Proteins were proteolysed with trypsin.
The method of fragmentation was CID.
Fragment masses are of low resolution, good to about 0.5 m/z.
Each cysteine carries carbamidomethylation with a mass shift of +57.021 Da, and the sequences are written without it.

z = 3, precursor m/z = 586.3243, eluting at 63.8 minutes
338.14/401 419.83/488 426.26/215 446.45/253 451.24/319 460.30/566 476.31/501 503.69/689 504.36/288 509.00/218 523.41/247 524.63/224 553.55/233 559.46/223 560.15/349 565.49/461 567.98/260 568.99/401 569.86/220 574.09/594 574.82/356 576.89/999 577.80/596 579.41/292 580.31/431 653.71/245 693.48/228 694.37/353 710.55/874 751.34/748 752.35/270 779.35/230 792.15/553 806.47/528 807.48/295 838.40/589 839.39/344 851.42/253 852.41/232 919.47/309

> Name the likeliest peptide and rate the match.
SIEHILILSGDQLYR
Conf.: secure, 99%

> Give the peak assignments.
338.14 (y2) | 451.24 (y3) | 579.41 (y4) | 694.37 (y5) | 751.34 (y6) | 838.40 (y7) | 419.83 (y7^2) | 476.31 (y8^2) | 779.35 (y13^2) | 580.31 (b5) | 693.48 (b6) | 806.47 (b7) | 919.47 (b8) | 460.30 (b8^2) | 503.69 (b9^2) | 653.71 (b12^2) | 710.55 (b13^2) | 792.15 (b14^2) | 523.41 (b10-18^2) | 752.35 (y6 iso1) | 807.48 (b7 iso1) | 839.39 (y7 iso1)

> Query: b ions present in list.
b5, b6, b7, b8, b9, b12, b13 and b14.

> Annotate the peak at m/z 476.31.
m/z 476.31 represents y8^2, namely the last 8 residues (LSGDQLYR), charge 2+.